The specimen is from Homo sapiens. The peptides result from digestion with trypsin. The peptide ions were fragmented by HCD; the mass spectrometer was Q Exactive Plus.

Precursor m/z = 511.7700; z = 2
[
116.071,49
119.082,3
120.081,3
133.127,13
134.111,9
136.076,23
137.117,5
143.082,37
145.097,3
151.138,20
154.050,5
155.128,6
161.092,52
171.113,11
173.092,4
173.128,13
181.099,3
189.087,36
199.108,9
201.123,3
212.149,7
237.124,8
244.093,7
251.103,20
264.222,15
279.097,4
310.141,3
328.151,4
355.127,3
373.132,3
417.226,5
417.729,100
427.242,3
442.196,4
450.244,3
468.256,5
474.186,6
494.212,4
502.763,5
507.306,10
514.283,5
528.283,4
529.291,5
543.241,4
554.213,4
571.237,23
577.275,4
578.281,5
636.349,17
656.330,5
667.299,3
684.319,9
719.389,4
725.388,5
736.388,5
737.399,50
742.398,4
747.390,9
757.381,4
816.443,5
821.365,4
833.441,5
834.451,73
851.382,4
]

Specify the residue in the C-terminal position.
K = lysine.

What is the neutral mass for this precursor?
Neutral mass: 1021.525 Da; formula: (m/z − 1.00728) × 2.

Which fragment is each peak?
151.138: y1 +K(+4)
264.222: y2 +L
507.306: y4 +NE
636.349: y5 +E
737.399: y6 +T
834.451: y7 +P
417.729: y7++
468.256: y8++ +T
189.087: b2 +ST
133.127: y1-H2O
134.111: y1-NH3
719.389: y6-H2O
816.443: y7-H2O
161.092: a2
502.763: precursor-H2O++
171.113: internal TP-CO
181.099: internal TP-H2O
199.108: internal TP
244.093: internal EN
310.141: internal PTE-H2O
328.151: internal PTE
442.196: internal PTEN
474.186: internal TENE
571.237: internal PTENE
684.319: internal PTENEL

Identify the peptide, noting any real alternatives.
1. STPTENELK(+4) - secure

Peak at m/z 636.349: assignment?
The ion y5 gives the peak at m/z 636.349; it corresponds to the last 5 residues (ENELK), charge 1+.

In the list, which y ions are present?
y1, y2, y4, y5, y6, y7 and y8.

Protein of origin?
Trafficking protein particle complex subunit 2-like protein (TRAPPC2L, Q9UL33), residues 19 to 27.